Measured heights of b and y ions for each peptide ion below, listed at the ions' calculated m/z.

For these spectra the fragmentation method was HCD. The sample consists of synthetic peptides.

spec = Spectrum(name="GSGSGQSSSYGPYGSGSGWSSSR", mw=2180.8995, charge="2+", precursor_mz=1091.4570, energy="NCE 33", peakList=[(145.06,6,"b2"),(175.12,9,"y1"),(202.08,2,"b3"),(262.15,10,"y2"),(289.11,6,"b4"),(346.14,4,"b5"),(349.18,12,"y3"),(436.22,26,"y4"),(474.19,7,"b6"),(561.23,4,"b7"),(622.29,8,"y5"),(648.26,2,"b8"),(679.32,17,"y6"),(766.35,12,"y7"),(823.37,28,"y8"),(898.35,2,"b10"),(910.40,20,"y9"),(967.42,51,"y10"),(1130.49,9,"y11"),(1227.54,52,"y12"),(1284.56,100,"y13"),(1447.62,31,"y14"),(1534.66,25,"y15"),(1621.69,16,"y16"),(1708.72,17,"y17")])

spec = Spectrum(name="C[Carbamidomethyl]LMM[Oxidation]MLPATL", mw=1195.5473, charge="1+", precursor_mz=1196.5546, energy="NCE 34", peakList=[(274.12,38,"b2"),(401.24,19,"y4"),(405.16,87,"b3"),(552.20,100,"b4"),(683.24,51,"b5")])

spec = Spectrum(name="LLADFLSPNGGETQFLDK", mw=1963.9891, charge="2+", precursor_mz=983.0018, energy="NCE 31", peakList=[(147.11,10,"y1"),(227.18,36,"b2"),(262.14,13,"y2"),(298.21,10,"b3"),(375.22,11,"y3"),(413.24,23,"b4"),(522.29,14,"y4"),(560.31,37,"b5"),(603.29,8,"y11(2+)"),(646.81,8,"y12(2+)"),(650.35,6,"y5"),(673.39,9,"b6"),(751.40,15,"y6"),(760.42,10,"b7"),(880.44,4,"y7"),(937.46,7,"y8"),(994.48,16,"y9"),(1108.53,10,"y10"),(1205.58,100,"y11"),(1292.61,77,"y12"),(1405.70,25,"y13"),(1552.76,7,"y14")])

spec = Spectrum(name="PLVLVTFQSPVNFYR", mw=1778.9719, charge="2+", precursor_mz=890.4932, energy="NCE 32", peakList=[(175.12,4,"y1"),(211.14,68,"b2"),(310.21,77,"b3"),(338.18,3,"y2"),(423.30,44,"b4"),(485.25,4,"y3"),(522.36,12,"b5"),(599.29,5,"y4"),(623.41,5,"b6"),(795.41,23,"y6"),(882.45,34,"y7"),(898.54,2,"b8"),(1010.51,30,"y8"),(1157.57,43,"y9"),(1258.62,100,"y10"),(1357.69,51,"y11"),(1470.77,35,"y12"),(1569.84,14,"y13"),(1682.93,2,"y14")])

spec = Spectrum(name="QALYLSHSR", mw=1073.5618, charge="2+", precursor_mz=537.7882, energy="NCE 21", peakList=[(175.12,4,"y1"),(200.10,55,"b2"),(262.15,15,"y2"),(300.17,3,"y5(2+)"),(313.19,53,"b3"),(381.70,16,"y6(2+)"),(399.21,15,"y3"),(438.24,22,"y7(2+)"),(473.76,13,"y8(2+)"),(476.25,18,"b4"),(486.24,77,"y4"),(589.33,11,"b5"),(599.33,71,"y5"),(762.39,100,"y6"),(875.47,90,"y7"),(946.51,4,"y8")])

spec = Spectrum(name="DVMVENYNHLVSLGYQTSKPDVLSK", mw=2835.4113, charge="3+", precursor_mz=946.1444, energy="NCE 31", peakList=[(147.11,19,"y1"),(215.10,100,"b2"),(234.14,44,"y2"),(346.14,81,"b3"),(347.23,16,"y3"),(437.26,2,"y8(2+)"),(445.21,16,"b4"),(446.30,24,"y4"),(487.78,3,"y9(2+)"),(551.81,3,"y10(2+)"),(561.32,2,"y5"),(574.25,6,"b5"),(633.34,6,"y11(2+)"),(658.38,82,"y6"),(661.85,4,"y12(2+)"),(688.30,2,"b6"),(701.33,2,"b12(2+)"),(718.39,3,"y13(2+)"),(761.91,4,"y14(2+)"),(786.47,14,"y7"),(851.36,4,"b7"),(867.99,4,"y16(2+)"),(873.50,20,"y8"),(936.51,7,"y17(2+)"),(974.55,27,"y9"),(993.54,4,"y18(2+)"),(1102.46,5,"b9"),(1102.61,5,"y10"),(1132.09,4,"y20(2+)"),(1196.61,13,"y21(2+)"),(1215.55,10,"b10"),(1246.15,4,"y22(2+)"),(1265.67,5,"y11"),(1311.67,3,"y23(2+)"),(1314.61,12,"b11"),(1322.70,17,"y12"),(1401.65,6,"b12"),(1435.78,5,"y13"),(1514.73,2,"b13"),(1522.81,12,"y14"),(1571.75,5,"b14"),(1621.88,7,"y15")])

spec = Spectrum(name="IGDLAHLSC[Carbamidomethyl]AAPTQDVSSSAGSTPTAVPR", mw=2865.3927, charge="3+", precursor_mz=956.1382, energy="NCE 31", peakList=[(171.11,9,"b2"),(175.12,11,"y1"),(272.17,50,"y2"),(286.14,5,"b3"),(320.69,3,"y6(2+)"),(371.24,11,"y3"),(442.28,7,"y4"),(607.32,15,"b6"),(640.38,49,"y6"),(718.35,3,"b14(2+)"),(720.40,19,"b7"),(741.43,15,"y7"),(775.87,10,"b15(2+)"),(807.44,12,"b8"),(825.40,7,"b16(2+)"),(828.46,17,"y8"),(879.44,7,"y18(2+)"),(885.48,78,"y9"),(950.47,5,"y20(2+)"),(967.47,9,"b9"),(1038.50,25,"b10"),(1043.55,26,"y11"),(1109.54,100,"b11"),(1130.58,24,"y12"),(1217.61,48,"y13"),(1307.64,7,"b13"),(1431.71,8,"y15"),(1550.73,5,"b15")])

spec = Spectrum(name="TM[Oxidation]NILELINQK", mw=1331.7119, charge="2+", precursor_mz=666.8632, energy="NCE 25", peakList=[(147.11,14,"y1"),(249.09,57,"b2"),(275.17,5,"y2"),(363.13,24,"b3"),(389.21,41,"y3"),(476.22,49,"b4"),(502.30,12,"y4"),(589.30,10,"b5"),(615.38,23,"y5"),(616.34,6,"y10(2+)"),(718.34,7,"b6"),(744.43,45,"y6"),(831.43,6,"b7"),(857.51,100,"y7"),(944.51,9,"b8"),(970.59,16,"y8"),(1084.64,68,"y9")])

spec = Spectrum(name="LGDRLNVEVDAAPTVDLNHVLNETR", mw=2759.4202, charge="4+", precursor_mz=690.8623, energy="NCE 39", peakList=[(171.11,53,"b2"),(175.12,47,"y1"),(276.17,64,"y2"),(286.14,25,"b3"),(335.19,12,"b6(2+)"),(384.72,11,"b7(2+)"),(405.21,9,"y3"),(434.74,15,"y7(2+)"),(442.24,16,"b4"),(449.24,35,"b8(2+)"),(491.76,6,"y8(2+)"),(498.78,8,"b9(2+)"),(503.27,13,"y13(3+)"),(519.25,38,"y4"),(548.30,11,"y9(2+)"),(555.32,8,"b5"),(556.29,36,"b10(2+)"),(605.81,19,"y10(2+)"),(632.34,76,"y5"),(655.35,41,"y11(2+)"),(669.37,72,"b6"),(705.87,25,"y12(2+)"),(731.40,55,"y6"),(754.40,78,"y13(2+)"),(768.44,59,"b7"),(789.92,13,"y14(2+)"),(825.43,5,"y15(2+)"),(868.46,53,"y7"),(897.48,100,"b8"),(982.51,41,"y8"),(996.55,9,"b9"),(1095.59,27,"y9"),(1111.57,33,"b10"),(1182.61,9,"b11"),(1210.62,36,"y10"),(1253.65,12,"b12"),(1309.69,13,"y11"),(1410.73,10,"y12"),(1507.79,12,"y13")])

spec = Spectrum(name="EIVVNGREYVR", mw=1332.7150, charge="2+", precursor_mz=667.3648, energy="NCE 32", peakList=[(175.12,100,"y1"),(243.13,79,"b2"),(274.19,5,"y2"),(342.20,41,"b3"),(390.21,7,"y6(2+)"),(437.25,30,"y3"),(441.27,5,"b4"),(447.23,8,"y7(2+)"),(496.77,10,"y8(2+)"),(546.30,19,"y9(2+)"),(566.29,13,"y4"),(602.84,57,"y10(2+)"),(768.44,7,"b7"),(779.42,4,"y6"),(893.46,7,"y7"),(897.48,16,"b8"),(992.53,8,"y8"),(1060.54,15,"b9"),(1091.60,7,"y9"),(1159.61,35,"b10")])

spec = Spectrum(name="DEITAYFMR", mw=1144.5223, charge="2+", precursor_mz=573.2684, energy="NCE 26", peakList=[(175.12,3,"y1"),(245.08,75,"b2"),(306.16,4,"y2"),(344.17,1,"y5(2+)"),(358.16,15,"b3"),(394.69,1,"y6(2+)"),(451.23,7,"y7(2+)"),(453.23,11,"y3"),(459.21,9,"b4"),(530.25,2,"b5"),(616.29,29,"y4"),(687.33,38,"y5"),(693.31,1,"b6"),(788.38,100,"y6"),(901.46,31,"y7")])

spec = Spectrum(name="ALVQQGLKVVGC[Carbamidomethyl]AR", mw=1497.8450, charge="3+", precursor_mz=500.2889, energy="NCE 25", peakList=[(175.12,1,"y1"),(185.13,16,"b2"),(232.11,1,"y4(2+)"),(246.16,1,"y2"),(281.64,1,"y5(2+)"),(284.20,3,"b3"),(331.18,1,"y6(2+)"),(395.22,2,"y7(2+)"),(406.19,1,"y3"),(412.26,1,"b4"),(419.76,2,"b8(2+)"),(451.77,1,"y8(2+)"),(463.21,11,"y4"),(469.30,2,"b9(2+)"),(480.28,4,"y9(2+)"),(518.83,1,"b10(2+)"),(540.31,1,"b5"),(544.31,11,"y10(2+)"),(562.28,7,"y5"),(608.33,27,"y11(2+)"),(657.87,100,"y12(2+)"),(661.35,4,"y6"),(710.42,2,"b7"),(714.41,5,"y13(2+)"),(789.44,1,"y7"),(838.51,2,"b8"),(937.58,2,"b9"),(959.55,1,"y9"),(1087.60,1,"y10")])